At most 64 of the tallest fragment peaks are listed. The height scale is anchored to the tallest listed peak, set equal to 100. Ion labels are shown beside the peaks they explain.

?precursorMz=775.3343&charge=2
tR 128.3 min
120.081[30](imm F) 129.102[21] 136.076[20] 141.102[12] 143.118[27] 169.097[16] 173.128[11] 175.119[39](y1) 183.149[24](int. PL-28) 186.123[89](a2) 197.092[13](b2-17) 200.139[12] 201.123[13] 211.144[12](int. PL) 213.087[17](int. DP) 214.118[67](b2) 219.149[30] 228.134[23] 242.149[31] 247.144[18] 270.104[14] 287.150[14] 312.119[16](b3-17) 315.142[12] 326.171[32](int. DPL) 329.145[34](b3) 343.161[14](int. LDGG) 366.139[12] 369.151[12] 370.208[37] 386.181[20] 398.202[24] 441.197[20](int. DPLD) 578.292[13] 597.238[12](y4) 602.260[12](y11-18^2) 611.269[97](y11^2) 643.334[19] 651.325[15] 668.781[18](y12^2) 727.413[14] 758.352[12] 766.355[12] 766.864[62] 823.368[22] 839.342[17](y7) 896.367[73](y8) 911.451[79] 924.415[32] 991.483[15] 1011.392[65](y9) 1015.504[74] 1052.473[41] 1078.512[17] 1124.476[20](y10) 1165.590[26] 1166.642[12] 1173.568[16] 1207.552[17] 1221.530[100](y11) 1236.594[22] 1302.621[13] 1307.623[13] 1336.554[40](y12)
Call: NVDPLDGGGQFC[Carbamidomethyl]DR (0.90)
Mods: carbamidomethylation on C12; Calculated monoisotopic mass: 1548.6627 Da; Share of listed intensity explained: 48%; Bonds covered: 8 of 13; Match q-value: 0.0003; Measured neutral mass: 1548.654 Da

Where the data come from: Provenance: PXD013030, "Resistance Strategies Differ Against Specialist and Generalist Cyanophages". Sample conditions: organism: Synechococcus; treatment: cyanophage infection. Proteins were cut into peptides with trypsin. The measurements used Q Exactive as the mass spectrometer and HCD for fragmentation.